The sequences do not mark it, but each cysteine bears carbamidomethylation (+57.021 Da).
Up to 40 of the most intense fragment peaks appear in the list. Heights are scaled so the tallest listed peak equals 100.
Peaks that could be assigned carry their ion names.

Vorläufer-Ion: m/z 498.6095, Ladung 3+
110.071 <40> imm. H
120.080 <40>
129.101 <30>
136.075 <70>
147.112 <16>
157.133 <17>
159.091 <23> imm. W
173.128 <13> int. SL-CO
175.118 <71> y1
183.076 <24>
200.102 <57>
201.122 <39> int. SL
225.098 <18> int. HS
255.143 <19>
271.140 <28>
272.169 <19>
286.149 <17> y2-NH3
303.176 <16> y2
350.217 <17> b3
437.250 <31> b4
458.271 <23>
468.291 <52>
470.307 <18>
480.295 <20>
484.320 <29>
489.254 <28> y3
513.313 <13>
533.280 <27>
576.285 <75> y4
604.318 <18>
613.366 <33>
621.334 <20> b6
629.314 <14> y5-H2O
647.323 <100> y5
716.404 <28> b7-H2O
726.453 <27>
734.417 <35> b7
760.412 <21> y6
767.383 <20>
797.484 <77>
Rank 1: VLHSPSLLASWQR
Estimated confidence: very likely
Calculated mass: 1492.8150 Da
Precursor error: -5.6 ppm
Share of listed intensity explained: 47%
Backbone bonds with an ion: 9 of 12
Protein match: Divergent protein kinase domain 2A (DIPK2A, Q8NDZ4)
Location: 29-41
Taxon: Homo sapiens
Order not shown by the fragments: V1-H3, P5-S6

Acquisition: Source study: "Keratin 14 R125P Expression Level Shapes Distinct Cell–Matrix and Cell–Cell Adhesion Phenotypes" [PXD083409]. Organism of origin: Homo sapiens. Recorded for this sample: material: integrin adhesion complexes from keratinocytes; time: 72 h culture; extract: DTBP-crosslinked integrin adhesion complex isolation, in-gel trypsin digestion. For digestion, trypsin was used. Instrument of acquisition: Q Exactive HF.